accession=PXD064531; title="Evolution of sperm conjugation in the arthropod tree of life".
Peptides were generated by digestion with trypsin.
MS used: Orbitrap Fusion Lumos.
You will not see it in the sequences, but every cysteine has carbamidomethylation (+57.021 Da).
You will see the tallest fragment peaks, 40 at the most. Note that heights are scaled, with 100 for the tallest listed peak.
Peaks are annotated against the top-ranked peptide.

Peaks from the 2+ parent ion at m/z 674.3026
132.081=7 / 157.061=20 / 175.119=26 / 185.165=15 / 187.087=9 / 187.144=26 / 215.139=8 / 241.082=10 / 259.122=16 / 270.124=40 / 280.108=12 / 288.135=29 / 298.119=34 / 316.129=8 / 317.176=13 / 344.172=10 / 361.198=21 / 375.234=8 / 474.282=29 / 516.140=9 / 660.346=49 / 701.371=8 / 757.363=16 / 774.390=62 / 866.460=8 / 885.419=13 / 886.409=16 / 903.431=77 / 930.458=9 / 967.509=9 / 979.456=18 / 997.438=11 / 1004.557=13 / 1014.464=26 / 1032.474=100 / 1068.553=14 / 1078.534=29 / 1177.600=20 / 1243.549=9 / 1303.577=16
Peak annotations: {"y1": 175.119, "y2": 361.198, "y3": 474.282, "y5": 660.346, "y6": 774.390, "y7": 903.431, "y8": 1032.474, "b2": 316.129, "y2-NH3": 344.172, "y6-NH3": 757.363, "y7-H2O": 885.419, "y7-NH3": 886.409, "y8-H2O": 1014.464, "b2-H2O": 298.119, "a2": 288.135}
Sequence: EWEENGELWR - 99%
Modifications: none
Chemical formula: C60H82N16O20
Mass error: +1.1 ppm
Bonds covered: 7 of 9
Order not fixed by the main ion series: E1-W2, G6-E7